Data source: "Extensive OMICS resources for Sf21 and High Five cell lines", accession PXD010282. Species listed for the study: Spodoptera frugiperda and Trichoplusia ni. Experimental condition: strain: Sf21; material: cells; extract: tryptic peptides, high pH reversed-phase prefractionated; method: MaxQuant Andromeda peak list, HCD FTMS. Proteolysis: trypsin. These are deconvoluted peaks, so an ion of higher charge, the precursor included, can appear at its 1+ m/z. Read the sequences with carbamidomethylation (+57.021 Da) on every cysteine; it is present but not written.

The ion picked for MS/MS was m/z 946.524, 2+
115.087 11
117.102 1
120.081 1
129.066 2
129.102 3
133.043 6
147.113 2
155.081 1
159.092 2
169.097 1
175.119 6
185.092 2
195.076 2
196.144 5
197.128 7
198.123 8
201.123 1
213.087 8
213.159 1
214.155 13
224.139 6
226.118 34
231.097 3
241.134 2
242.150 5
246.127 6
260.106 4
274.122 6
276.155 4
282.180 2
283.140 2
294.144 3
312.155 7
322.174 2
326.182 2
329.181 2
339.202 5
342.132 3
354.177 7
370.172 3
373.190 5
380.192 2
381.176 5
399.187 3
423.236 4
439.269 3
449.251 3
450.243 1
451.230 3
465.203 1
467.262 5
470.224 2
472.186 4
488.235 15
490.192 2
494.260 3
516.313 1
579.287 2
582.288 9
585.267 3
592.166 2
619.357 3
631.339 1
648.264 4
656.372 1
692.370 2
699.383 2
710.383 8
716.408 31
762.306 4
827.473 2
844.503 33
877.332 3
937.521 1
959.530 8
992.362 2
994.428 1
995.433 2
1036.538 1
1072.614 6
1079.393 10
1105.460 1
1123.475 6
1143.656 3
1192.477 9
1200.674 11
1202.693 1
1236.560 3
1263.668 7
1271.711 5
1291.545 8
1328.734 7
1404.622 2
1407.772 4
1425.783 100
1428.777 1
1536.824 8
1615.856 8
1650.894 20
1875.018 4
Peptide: QLPQPGAGALDKPPVFTR (99%)
Chemical formula: C86H138N24O24
Cleavages seen: 14 of 17
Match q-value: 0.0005
From protein: Adenylyl cyclase-associated protein (LOC118271515, A0A9R0D7G0)
Residues: 589-606
Species: Spodoptera frugiperda
Measured neutral mass: 1891.033 Da
Residues the ladder does not order: Q1-L2, P14-V15, F16-T17
What each peak is:
  120.081 imm F
  129.066 int. GA
  155.081 int. PG
  175.119 y1
  197.128 int. PV
  198.123 int. PQ-CO
  214.155 a2
  224.139 b2-H2O
  226.118 int. PQ
  242.150 b2
  283.140 int. QPG
  322.174 b3-NH3
  339.202 b3
  354.177 int. QPGA
  380.192 int. PQPG
  423.236 y3
  439.269 a4
  449.251 b4-H2O
  451.230 int. PQPGA
  467.262 b4
  619.357 y5
  692.370 b7
  699.383 y6-NH3
  716.408 y6
  827.473 y7-NH3
  844.503 y7
  937.521 p-H2O²⁺
  959.530 y8
  1072.614 y9
  1143.656 y10
  1200.674 y11
  1271.711 y12
  1328.734 y13
  1407.772 y14-H2O
  1425.783 y14
  1536.824 y15-NH3
  1650.894 y16